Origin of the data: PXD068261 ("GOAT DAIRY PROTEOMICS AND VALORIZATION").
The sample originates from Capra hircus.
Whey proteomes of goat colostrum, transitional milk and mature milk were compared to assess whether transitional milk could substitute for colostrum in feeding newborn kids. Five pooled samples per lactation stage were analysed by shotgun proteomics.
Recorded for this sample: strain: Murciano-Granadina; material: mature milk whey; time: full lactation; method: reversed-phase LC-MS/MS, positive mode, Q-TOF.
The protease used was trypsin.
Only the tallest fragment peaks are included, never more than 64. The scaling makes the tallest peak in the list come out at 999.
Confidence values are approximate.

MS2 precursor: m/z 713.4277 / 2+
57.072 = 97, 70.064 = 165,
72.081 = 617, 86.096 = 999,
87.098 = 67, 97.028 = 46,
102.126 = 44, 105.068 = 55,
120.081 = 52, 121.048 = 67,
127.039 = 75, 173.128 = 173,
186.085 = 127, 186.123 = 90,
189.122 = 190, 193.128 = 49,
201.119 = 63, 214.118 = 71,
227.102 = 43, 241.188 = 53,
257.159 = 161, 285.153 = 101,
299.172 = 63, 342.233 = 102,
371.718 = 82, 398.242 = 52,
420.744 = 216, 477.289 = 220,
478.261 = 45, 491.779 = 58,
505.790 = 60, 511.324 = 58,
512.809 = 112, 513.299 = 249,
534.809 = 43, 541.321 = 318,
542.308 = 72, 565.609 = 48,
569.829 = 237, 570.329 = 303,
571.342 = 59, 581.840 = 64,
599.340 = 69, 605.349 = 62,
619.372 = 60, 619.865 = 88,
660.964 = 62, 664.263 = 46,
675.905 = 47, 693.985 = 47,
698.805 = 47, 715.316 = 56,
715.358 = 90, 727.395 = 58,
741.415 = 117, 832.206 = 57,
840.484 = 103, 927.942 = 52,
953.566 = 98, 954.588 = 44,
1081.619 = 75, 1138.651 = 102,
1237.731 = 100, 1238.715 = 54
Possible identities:
1. RTEVLAAVIAGGVIG (0.99)
Modifications: none
Elemental formula: C63H112N18O19
Calculated monoisotopic mass: 1424.8351 Da
Error: +4.0 ppm
Bonds covered: 9 of 14
Source protein: Syndecan (SDC2, A0A8C2PAF2)
Measured neutral mass: 1424.841 Da
Cleavage: one end was not made by the enzyme
Fragment ions: 72.08 immonium V | 86.10 immonium L/I | 87.10 immonium L/I isotope | 186.09 internal AGG | 189.12 y2 | 214.12 internal GGV | 285.15 internal AGGV | 299.17 internal IAGG | 420.74 b8++ | 477.29 b9++ | 512.81 b10++ | 541.32 b11++ | 569.83 b12++ | 570.33 b12++ isotope | 599.34 b5 | 619.37 b13++ | 675.91 b14++ | 741.42 b7 | 840.48 b8 | 953.57 b9 | 1081.62 b11 | 1138.65 b12 | 1237.73 b13